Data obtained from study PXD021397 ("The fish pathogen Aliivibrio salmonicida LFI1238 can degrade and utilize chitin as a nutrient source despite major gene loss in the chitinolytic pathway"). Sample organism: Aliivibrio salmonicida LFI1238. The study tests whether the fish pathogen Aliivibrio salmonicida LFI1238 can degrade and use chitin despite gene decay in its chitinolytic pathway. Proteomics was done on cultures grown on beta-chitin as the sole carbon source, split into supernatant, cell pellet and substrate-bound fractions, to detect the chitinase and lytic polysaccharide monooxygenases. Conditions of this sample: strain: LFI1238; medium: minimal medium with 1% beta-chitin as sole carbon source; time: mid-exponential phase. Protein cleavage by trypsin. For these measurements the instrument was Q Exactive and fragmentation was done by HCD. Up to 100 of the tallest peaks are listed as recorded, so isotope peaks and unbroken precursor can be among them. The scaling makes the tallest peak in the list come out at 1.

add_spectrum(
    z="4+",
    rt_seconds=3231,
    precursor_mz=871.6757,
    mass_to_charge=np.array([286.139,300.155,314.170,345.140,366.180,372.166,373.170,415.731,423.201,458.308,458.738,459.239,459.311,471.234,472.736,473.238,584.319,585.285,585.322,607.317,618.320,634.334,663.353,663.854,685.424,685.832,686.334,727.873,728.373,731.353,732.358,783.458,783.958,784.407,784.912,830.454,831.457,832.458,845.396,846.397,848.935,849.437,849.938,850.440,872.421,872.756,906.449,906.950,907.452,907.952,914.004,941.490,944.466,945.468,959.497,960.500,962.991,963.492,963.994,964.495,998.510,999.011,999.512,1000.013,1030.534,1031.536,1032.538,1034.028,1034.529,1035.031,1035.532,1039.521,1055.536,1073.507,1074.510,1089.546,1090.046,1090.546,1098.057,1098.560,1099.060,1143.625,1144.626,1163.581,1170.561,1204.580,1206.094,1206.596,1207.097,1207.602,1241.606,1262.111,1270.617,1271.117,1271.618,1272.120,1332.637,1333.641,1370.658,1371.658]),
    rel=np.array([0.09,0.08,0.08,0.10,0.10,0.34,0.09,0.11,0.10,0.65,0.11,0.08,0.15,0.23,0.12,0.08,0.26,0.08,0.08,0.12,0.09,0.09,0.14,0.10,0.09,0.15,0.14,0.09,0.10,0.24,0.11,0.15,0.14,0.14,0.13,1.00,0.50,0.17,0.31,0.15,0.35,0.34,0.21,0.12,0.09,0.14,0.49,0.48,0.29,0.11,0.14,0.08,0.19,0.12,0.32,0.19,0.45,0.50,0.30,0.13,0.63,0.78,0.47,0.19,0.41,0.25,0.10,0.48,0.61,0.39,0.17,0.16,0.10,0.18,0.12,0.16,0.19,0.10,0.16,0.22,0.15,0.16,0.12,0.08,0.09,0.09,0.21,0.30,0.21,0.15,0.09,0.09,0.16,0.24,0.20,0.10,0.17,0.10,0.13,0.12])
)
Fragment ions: y(4) (458.31) | y(11)^2+ (663.35) | y(12)^2+ (727.87) | y(13)^2+ (784.41) | y(14)^2+ (848.94) | y(15)^2+ (906.45) | y(16)^2+ (962.99) | y(17)^2+ (998.51) | y(18)^2+ (1034.03) | y(19)^2+ (1098.06) | y(21)^2+ (1206.09) | y(22)^2+ (1270.62) | b(3) (372.17) | b(4) (471.23) | b(5) (584.32) | b(6) (731.35) | b(6)^2+ (366.18) | b(7) (845.40) | b(7)^2+ (423.20) | b(8) (944.47) | b(8)^2+ (472.74) | b(9) (1073.51) | y(19)-NH3^2+ (1089.55) | int DAV (286.14) | int AID (300.16) | int SEQ (345.14) | b(3) isotope (373.17) | y(4) isotope (459.31) | b(8)^2+ isotope (473.24) | b(5) isotope (585.32) | y(11)^2+ isotope (663.85) | y(12)^2+ isotope (728.37) | b(6) isotope (732.36) | y(13)^2+ isotope (784.91) | b(7) isotope (846.40) | y(14)^2+ isotope (849.44) | y(14)^2+ 2nd isotope (849.94) | y(14)^2+ 3rd isotope (850.44) | y(15)^2+ isotope (906.95) | y(15)^2+ 2nd isotope (907.45) | y(15)^2+ 3rd isotope (907.95) | b(8) isotope (945.47) | y(16)^2+ isotope (963.49) | y(16)^2+ 2nd isotope (963.99) | y(16)^2+ 3rd isotope (964.50) | y(17)^2+ isotope (999.01) | y(17)^2+ 2nd isotope (999.51) | y(17)^2+ 3rd isotope (1000.01) | y(18)^2+ isotope (1034.53) | y(18)^2+ 2nd isotope (1035.03) | y(18)^2+ 3rd isotope (1035.53) | b(9) isotope (1074.51) | y(19)-NH3^2+ isotope (1090.05) | y(19)-NH3^2+ 2nd isotope (1090.55) | y(19)^2+ isotope (1098.56) | y(19)^2+ 2nd isotope (1099.06) | y(21)^2+ isotope (1206.60) | y(21)^2+ 2nd isotope (1207.10) | y(21)^2+ 3rd isotope (1207.60) | y(22)^2+ isotope (1271.12) | y(22)^2+ 2nd isotope (1271.62) | y(22)^2+ 3rd isotope (1272.12)
First choice: AHYVLM[Oxidation]NVESEQAAIDELETAFRYNDAVLR
Conf.: secure, 99%
Formula: C152H235N41O51S
Backbone bonds with an ion: 17 of 29
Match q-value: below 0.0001
Protein match: Small ribosomal subunit protein bS6 (rpsF, B6EMP6)
Protein positions: 57-86
Taxon: Aliivibrio salmonicida
Precursor neutral mass: 3482.674 Da
Residues whose order the peaks leave open: A1-Y3, S10-E11, T20-D26, A27-R30
Likely co-fragmented peptide: AALEAELDKNWEVLAEPVQTVMR (3+), giving b(6) (585.29) | y(5) (634.33) | y(7) (830.45) | b(9) (941.49) | y(8) (959.50) | y(9) (1030.53) | b(10) (1055.54) | y(10) (1143.63) | b(11) (1241.61) | b(12) (1370.66)